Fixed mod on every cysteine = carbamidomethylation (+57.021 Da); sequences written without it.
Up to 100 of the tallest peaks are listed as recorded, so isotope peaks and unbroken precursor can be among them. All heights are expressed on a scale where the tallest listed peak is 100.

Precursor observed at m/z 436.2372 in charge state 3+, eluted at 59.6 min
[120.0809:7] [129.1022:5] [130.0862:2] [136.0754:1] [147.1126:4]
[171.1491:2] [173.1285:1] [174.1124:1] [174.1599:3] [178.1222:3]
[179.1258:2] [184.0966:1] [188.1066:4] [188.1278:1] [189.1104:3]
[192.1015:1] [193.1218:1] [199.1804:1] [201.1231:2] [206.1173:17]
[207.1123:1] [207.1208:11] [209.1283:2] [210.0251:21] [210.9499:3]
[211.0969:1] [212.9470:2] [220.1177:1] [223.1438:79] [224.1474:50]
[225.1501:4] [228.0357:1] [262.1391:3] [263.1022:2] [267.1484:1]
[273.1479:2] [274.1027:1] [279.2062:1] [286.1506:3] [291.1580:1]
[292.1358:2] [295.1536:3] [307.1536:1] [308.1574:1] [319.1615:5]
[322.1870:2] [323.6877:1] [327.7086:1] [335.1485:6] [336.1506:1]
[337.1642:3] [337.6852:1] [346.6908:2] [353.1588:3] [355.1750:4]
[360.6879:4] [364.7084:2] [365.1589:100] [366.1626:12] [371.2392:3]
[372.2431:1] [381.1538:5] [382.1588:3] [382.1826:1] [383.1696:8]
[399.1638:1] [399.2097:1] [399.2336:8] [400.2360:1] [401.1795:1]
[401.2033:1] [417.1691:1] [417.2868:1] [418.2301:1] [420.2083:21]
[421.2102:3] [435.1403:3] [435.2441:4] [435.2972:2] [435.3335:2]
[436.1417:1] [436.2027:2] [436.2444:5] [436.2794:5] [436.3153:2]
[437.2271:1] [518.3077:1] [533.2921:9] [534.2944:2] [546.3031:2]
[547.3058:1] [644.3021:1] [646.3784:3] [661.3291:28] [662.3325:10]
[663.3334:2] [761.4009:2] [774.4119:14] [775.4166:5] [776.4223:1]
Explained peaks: 147.11 [y1], 262.14 [y2], 319.16 [y3], 420.21 [y4], 533.29 [y5], 267.15 [y5^2], 646.38 [y6], 323.69 [y6^2], 761.40 [y7], 286.15 [b2], 399.23 [b3], 546.30 [b4], 661.33 [b5], 774.41 [b6], 129.10 [y1-H2O], 130.09 [y1-NH3], 644.30 [b5-NH3], 371.24 [a3], 518.31 [a4], 274.10 [internal-TGD], 120.08 [immonium F], 372.24 [a3+i], 400.24 [b3+i], 421.21 [y4+i], 534.29 [y5+i], 547.31 [b4+i], 662.33 [b5+i], 663.33 [b5+2i], 775.42 [b6+i], 776.42 [b6+2i]
Candidates, best first:
#1 REIFDLITGDK (confident)
PTMs: none
Elemental formula: C58H95N15O19
Monoisotopic mass: 1305.6929 Da
Precursor mass error: -2.4 ppm
Precursor neutral mass: 1305.690 Da
Residues the ladder does not order: R1-E2

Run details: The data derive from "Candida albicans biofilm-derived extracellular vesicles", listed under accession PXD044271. organism=Candida albicans. Conditions of this sample: strain: SC5314; material: biofilm-derived extracellular vesicles; medium: RPMI 1640 with HEPES; time: 48 h biofilm growth. The enzyme used for digestion was trypsin. The mass spectrometer was Q Exactive HF.